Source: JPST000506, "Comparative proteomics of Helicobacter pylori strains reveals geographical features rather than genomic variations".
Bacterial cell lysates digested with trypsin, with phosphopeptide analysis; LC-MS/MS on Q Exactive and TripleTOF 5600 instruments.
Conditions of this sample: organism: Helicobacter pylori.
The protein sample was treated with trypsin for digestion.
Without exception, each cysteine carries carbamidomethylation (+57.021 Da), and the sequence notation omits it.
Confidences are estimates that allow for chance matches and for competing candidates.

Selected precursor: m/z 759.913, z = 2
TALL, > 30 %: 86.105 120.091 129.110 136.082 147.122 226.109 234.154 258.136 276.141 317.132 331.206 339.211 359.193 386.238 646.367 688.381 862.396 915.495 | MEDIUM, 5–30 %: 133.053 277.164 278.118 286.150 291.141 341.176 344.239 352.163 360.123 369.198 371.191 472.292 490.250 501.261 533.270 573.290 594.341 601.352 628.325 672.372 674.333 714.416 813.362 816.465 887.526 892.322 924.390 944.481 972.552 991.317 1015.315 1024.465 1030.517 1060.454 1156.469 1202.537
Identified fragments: 234.154 y2 | 331.206 y3 | 386.238 b3-H2O | 533.270 b4 | 628.325 b5-H2O | 646.367 b5 | 816.465 b7 | 915.495 b8
Candidate: KFQEILGVCIPSK
ID confidence: 99%
PTMs: only the fixed ones | Chemical formula: C69H115N17O19S | Monoisotopic mass: 1517.8276 Da | Explained intensity: 20% | Bonds covered: 6 of 12 | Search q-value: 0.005 | Neutral mass: 1517.811 Da